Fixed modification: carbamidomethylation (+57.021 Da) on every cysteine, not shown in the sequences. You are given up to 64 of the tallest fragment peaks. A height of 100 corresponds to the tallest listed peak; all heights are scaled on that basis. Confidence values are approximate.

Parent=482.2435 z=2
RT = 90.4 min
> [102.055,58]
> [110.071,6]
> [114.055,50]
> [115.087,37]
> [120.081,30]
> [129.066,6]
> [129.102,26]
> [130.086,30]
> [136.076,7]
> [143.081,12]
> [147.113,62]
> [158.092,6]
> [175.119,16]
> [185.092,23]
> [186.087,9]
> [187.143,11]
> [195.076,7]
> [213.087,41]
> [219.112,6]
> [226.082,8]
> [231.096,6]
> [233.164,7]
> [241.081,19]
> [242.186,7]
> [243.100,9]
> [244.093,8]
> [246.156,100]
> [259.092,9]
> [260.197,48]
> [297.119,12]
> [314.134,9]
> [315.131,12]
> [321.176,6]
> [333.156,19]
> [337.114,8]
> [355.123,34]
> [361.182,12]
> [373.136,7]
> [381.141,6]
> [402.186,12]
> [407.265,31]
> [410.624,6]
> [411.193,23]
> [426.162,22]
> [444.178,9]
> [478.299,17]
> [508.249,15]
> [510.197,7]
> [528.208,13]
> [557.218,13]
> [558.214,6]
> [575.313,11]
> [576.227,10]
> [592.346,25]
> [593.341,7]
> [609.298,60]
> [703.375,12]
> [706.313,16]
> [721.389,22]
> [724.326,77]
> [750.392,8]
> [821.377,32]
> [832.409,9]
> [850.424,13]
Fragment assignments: {"102.055": "imm E", "114.055": "b1", "120.081": "imm F", "129.102": "y1-H2O", "130.086": "y1-NH3", "147.113": "y1", "242.186": "y2-H2O", "243.100": "b2", "260.197": "y2", "297.119": "internal ENA-H2O", "315.131": "internal ENA", "333.156": "internal NAF", "355.123": "internal EEN-H2O", "373.136": "internal EEN", "407.265": "y3", "478.299": "y4", "557.218": "b5", "575.313": "y5-NH3", "592.346": "y5", "703.375": "y6-H2O", "721.389": "y6", "832.409": "y7-H2O", "850.424": "y7"}
Putative peptide: (+42.01)-AEENAFLK
Chance of being right: 99%
Competing matches: none
PTMs: acetylation on the N-terminus; Monoisotopic mass: 962.4709 Da; Precursor error: +1.6 ppm; Intensity explained: 44%; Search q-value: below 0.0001; Protein match: Hcy-binding domain-containing protein (DPMN_160246, A0A9D4INK9); Residues: 2-9; Observed mass: 962.472 Da; Residues the ladder does not order: none

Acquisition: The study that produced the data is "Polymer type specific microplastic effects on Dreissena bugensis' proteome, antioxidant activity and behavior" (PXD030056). The analysed material came from Dreissena rostriformis bugensis. Quagga mussels (Dreissena bugensis) were exposed for nine days to microplastic particles of polyamide, polyethylene terephthalate, polystyrene or polylactic acid, or to ground mussel shell as a natural particle control. Behaviour, antioxidant enzyme activity and the digestive gland proteome were compared between exposure groups. Sample conditions: material: digestive gland. Protease used: trypsin. The mass spectrometer was Q Exactive HF-X.